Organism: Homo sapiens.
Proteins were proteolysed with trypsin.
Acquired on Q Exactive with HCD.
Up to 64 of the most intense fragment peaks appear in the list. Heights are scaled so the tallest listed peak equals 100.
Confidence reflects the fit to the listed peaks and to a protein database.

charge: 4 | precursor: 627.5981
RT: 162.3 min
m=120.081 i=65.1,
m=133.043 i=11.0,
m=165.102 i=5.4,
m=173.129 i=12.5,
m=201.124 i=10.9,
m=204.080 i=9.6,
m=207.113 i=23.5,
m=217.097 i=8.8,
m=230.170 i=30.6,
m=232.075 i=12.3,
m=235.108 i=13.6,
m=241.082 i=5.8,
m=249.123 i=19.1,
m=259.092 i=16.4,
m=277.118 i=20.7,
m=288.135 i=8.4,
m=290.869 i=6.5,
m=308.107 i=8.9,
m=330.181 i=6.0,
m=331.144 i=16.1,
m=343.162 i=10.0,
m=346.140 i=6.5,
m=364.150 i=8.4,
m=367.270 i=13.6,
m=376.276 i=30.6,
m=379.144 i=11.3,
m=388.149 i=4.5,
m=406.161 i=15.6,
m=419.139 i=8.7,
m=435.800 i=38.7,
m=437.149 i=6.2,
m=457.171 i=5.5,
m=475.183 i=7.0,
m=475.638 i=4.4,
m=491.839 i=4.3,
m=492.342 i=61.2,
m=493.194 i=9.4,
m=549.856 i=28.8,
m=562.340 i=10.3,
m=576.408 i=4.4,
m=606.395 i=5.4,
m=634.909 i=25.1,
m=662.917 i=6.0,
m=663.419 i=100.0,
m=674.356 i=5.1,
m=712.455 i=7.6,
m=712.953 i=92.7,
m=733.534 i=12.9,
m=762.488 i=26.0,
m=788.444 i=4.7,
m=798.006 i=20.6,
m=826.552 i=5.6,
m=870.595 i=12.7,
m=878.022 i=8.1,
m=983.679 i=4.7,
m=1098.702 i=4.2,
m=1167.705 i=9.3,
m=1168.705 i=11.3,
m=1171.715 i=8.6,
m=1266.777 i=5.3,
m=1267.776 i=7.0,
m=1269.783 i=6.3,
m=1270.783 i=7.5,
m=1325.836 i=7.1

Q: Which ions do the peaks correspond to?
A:
376.276 → y1+
733.534 → y2+
367.270 → y2++
870.595 → y3+
435.800 → y3++
290.869 → y3+++
983.679 → y4+
492.342 → y4++
1098.702 → y5+
549.856 → y5++
606.395 → y6++
634.909 → y7++
1325.836 → y8+
663.419 → y8++
712.953 → y9++
475.638 → y9+++
762.488 → y10++
798.006 → y11++
878.022 → y12++
201.124 → b2+
330.181 → b3-H2O+
173.129 → a2+
204.080 → int C[Carbamidomethyl]A-CO
207.113 → int SF-CO
217.097 → int SF-H2O
232.075 → int C[Carbamidomethyl]A
235.108 → int SF
241.082 → int EE-H2O
249.123 → int FE-CO
259.092 → int EE
277.118 → int FE
308.107 → int FC[Carbamidomethyl]
331.144 → int C[Carbamidomethyl]AV
343.162 → int GGLD
346.140 → int SFE-H2O
364.150 → int SFE
379.144 → int FC[Carbamidomethyl]A
388.149 → int FEE-H2O
406.161 → int FEE
419.139 → int EFC[Carbamidomethyl]-H2O
437.149 → int EFC[Carbamidomethyl]
493.194 → int SFEE
120.081 → immonium F
133.043 → immonium C(cam)
230.170 → tag ion

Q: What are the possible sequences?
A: ISFEEFC[Carbamidomethyl]AVVGGLDIHK[TMT6plex]K[TMT6plex] - 0.99